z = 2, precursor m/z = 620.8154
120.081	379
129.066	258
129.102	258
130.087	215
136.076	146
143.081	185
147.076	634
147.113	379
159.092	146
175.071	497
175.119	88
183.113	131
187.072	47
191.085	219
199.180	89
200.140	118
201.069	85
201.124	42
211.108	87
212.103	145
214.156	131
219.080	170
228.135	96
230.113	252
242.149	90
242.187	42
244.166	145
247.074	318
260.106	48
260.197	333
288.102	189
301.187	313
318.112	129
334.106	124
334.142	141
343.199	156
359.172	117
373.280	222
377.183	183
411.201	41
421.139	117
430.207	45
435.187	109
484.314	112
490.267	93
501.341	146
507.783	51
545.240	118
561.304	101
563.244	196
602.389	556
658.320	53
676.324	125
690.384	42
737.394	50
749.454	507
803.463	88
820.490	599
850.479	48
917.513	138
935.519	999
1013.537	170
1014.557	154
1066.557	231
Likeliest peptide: SSMDAFTQILK
Certainty: 0.99
Could also be: none close
Elemental formula: C54H89N13O18S; Calculated mass: 1239.6169 Da; Precursor error: -0.5 ppm; Bond coverage: 9 of 10
Fragment assignments:
120.081 Imm-F
129.102 y1-H2O
130.087 y1-NH3
147.076 a2
147.113 y1
175.071 b2
187.072 DA internal
191.085 SM-CO internal
201.069 SM-H2O internal
212.103 TQ-H2O internal
214.156 QI-CO internal
219.080 SM internal
230.113 TQ internal
242.149 QI internal
242.187 y2-H2O
247.074 MD internal
260.197 y2
288.102 b3-H2O
318.112 MDA internal
334.106 SMD internal
334.142 DAF internal
343.199 TQI internal
359.172 FTQ-H2O internal
373.280 y3
377.183 FTQ internal
421.139 b4
435.187 DAFT internal
484.314 y4-NH3
490.267 FTQI internal
501.341 y4
602.389 y5
749.454 y6
803.463 y7-NH3
820.490 y7
917.513 y8-H2O
935.519 y8
1066.557 y9

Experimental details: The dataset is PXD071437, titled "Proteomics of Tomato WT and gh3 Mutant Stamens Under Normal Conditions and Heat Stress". The sample under study is from Solanum lycopersicum. Proteomes of tomato Micro-Tom wild type and gh3 mutant stamens are compared. Stamens from 10 mm buds were sampled under normal conditions and after 5 days of heat stress. The design tests genotype and heat effects. The sample: strain: Micro-Tom; material: stamens from 10 mm floral buds. For digestion, trypsin was used. For these measurements the instrument was Q Exactive.